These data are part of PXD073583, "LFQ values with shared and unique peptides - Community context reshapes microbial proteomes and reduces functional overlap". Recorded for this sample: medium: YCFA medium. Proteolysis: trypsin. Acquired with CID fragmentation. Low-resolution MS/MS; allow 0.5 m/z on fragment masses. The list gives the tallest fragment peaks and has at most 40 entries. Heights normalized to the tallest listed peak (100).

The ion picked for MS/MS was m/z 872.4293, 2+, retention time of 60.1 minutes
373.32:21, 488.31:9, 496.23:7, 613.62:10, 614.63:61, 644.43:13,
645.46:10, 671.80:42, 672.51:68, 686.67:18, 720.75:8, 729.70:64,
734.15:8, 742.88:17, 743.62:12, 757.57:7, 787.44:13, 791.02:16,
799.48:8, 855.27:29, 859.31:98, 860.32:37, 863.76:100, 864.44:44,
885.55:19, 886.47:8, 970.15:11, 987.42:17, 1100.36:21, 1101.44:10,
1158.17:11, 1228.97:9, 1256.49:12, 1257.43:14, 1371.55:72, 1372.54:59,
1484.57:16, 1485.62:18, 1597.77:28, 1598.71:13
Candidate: GNDDDRADQIGVDLLK
Probability: 0.99
Other candidates: -
Monoisotopic mass: 1742.8435 Da; Mass error: +0.3 ppm; Explained intensity: 73%; Backbone bonds with an ion: 10 of 15; Protein's organism: Butyrivibrio fibrisolvens; Neutral mass: 1742.844 Da; Specificity: one end was not made by the enzyme; Residues whose order the peaks leave open: G1-D3, R6-D8, G11-V12
Explained peaks: parent-H2O^2+ (863.76), b8 (859.31), b13 (1371.55), y13^2+ (729.70), y11^2+ (614.63), b13 13C (1372.54), y12^2+ (671.80), b8 13C (860.32), b15 (1597.77), b10 (1100.36), y3 (373.32), y8 (885.55), b14 13C (1485.62), b14^2+ (742.88), b9 (987.42), b14 (1484.57), b15 13C (1598.71), y6 (644.43), b12 (1256.49), b10 13C (1101.44), y4 (488.31), y8 13C (886.47), b15^2+ (799.48), y7 (757.57)